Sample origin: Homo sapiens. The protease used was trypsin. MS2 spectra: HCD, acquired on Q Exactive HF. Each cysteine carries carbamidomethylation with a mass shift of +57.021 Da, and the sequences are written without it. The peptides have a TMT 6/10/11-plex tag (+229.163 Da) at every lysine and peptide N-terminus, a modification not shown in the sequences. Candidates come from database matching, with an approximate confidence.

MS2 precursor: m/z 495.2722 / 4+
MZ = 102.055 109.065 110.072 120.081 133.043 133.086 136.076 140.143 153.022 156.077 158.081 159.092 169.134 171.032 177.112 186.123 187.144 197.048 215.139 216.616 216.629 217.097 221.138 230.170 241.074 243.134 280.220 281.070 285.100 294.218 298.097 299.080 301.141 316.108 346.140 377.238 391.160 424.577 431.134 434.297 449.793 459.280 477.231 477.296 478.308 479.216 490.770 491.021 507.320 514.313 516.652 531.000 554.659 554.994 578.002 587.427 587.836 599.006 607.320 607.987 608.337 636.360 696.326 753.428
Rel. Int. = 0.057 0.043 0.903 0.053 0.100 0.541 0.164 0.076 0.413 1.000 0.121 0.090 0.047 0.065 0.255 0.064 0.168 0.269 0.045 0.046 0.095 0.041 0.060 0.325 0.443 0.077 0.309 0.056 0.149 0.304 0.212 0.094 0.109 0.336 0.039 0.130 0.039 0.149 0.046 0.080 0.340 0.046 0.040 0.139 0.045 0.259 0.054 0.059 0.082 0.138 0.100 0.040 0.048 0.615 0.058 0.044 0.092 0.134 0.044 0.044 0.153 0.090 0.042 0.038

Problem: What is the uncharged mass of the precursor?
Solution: 1977.060 Da, which is the difference m/z − 1.00728 multiplied by 4.

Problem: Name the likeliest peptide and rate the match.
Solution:
- KPVDEYKDCH (98%)

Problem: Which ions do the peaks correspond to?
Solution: {"imm(E)": 102.055, "imm(H)": 110.072, "imm(C(cam))": 133.043, "imm(Y)": 136.076, "y1": 156.077, "cleaved tag": 230.170, "b1++": 294.218, "y2-H2O": 298.097, "y2": 316.108, "y3": 431.134, "b4++": 449.793, "p-H2O++++": 490.770, "p-NH3++++": 491.021, "b5++": 514.313, "b7+++": 516.652, "b8+++": 554.994, "b1": 587.427, "b9+++": 608.337, "internal YKD": 636.360, "y9++": 696.326}

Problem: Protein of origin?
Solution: Serotransferrin (TF, P02787), residues 252 to 261.

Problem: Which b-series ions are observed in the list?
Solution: b1, b4, b5, b7, b8 and b9.

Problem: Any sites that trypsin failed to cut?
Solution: No cut occurred after K7, so the count is 1.